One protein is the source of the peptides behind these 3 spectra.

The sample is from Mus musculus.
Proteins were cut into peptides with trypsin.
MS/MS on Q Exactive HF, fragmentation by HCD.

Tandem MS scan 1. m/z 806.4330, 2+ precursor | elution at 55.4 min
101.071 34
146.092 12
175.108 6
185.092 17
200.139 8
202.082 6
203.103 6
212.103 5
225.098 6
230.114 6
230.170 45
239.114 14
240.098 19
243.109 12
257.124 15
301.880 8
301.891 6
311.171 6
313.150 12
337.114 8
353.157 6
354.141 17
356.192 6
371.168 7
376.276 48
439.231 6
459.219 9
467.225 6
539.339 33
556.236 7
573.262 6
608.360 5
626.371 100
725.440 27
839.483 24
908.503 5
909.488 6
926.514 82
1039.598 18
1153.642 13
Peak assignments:
m/z 376.276: y1 +K(tmt)
m/z 539.339: y2 +Y
m/z 626.371: y3 +S
m/z 725.440: y4 +V
m/z 839.483: y5 +N
m/z 926.514: y6 +S
m/z 1039.598: y7 +I
m/z 1153.642: y8 +N
m/z 203.103: b2 +TT
m/z 459.219: b4 +QQ
m/z 573.262: b5 +N
m/z 608.360: y3-H2O
m/z 908.503: y6-H2O
m/z 909.488: y6-NH3
m/z 185.092: b2-H2O
m/z 313.150: b3-H2O
m/z 556.236: b5-NH3
m/z 175.108: a2
m/z 202.082: internal SN
m/z 212.103: internal TQ-H2O
m/z 230.114: internal TQ
m/z 243.109: internal QN
m/z 257.124: internal QQ
m/z 356.192: internal QNI
m/z 371.168: internal QQN
m/z 101.071: Q immonium
m/z 230.170: whole tag
ID: TTQQNISNVSYK(tmt)
Confidence in the match: 0.99

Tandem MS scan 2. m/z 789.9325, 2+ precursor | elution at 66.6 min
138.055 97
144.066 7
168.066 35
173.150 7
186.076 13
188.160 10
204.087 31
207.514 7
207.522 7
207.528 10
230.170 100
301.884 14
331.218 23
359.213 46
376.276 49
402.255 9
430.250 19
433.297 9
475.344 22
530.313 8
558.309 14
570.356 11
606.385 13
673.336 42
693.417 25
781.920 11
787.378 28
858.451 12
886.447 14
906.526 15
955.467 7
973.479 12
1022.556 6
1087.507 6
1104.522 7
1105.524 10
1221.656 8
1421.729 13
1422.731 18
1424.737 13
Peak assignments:
m/z 376.276: y1 +K(tmt)
m/z 475.344: y2 +V
m/z 606.385: y3 +M
m/z 693.417: y4 +S
m/z 906.526: y6 +NV
m/z 359.213: b1 +(tmt)-E
m/z 430.250: b2 +A
m/z 558.309: b3 +Q
m/z 673.336: b4 +N(deam)
m/z 787.378: b5 +N
m/z 886.447: b6 +V
m/z 973.479: b7 +S
m/z 1104.522: b8 +M
m/z 955.467: b7-H2O
m/z 331.218: a1
m/z 402.255: a2
m/z 530.313: a3
m/z 858.451: a6
m/z 230.170: whole tag
ID: (tmt)-EAQN(deam)NVSMVK(tmt)
Confidence in the match: 0.99

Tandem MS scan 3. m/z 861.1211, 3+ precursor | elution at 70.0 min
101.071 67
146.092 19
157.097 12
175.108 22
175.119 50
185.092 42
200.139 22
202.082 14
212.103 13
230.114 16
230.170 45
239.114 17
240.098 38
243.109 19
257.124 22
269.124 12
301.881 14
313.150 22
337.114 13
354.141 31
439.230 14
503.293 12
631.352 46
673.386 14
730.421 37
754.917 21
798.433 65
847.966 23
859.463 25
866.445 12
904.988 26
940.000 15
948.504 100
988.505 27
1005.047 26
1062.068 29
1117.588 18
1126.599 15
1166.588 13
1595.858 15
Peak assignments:
m/z 175.119: y1 +R
m/z 503.293: y5
m/z 631.352: y7 +GA
m/z 730.421: y8 +V
m/z 859.463: y9 +E
m/z 988.505: y10 +E
m/z 673.386: y11++ +K(tmt)
m/z 754.917: y12++ +Y
m/z 1595.858: y13 +S
m/z 798.433: y13++
m/z 847.966: y14++ +V
m/z 904.988: y15++ +N
m/z 948.504: y16++ +S
m/z 1005.047: y17++ +I
m/z 1062.068: y18++ +N
m/z 940.000: y16-NH3++
m/z 1117.588: y19-NH3++
m/z 185.092: b2-H2O
m/z 313.150: b3-H2O
m/z 175.108: a2
m/z 157.097: internal VG
m/z 202.082: internal SN
m/z 212.103: internal TQ-H2O
m/z 230.114: internal TQ
m/z 243.109: internal QN
m/z 257.124: internal QQ
m/z 101.071: Q immonium
m/z 230.170: whole tag
ID: TTQQNISNVSYK(tmt)EEVGAGTAVR
Confidence in the match: 0.99

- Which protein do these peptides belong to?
  Nebulette (Nebl, B7ZCI2).

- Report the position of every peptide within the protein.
  TTQQNISNVSYK (585-596), TTQQNISNVSYKEEVGAGTAVR (585-606), EAQNNVSMVK (775-784).

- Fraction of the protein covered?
  32 of 1014 residues (3%).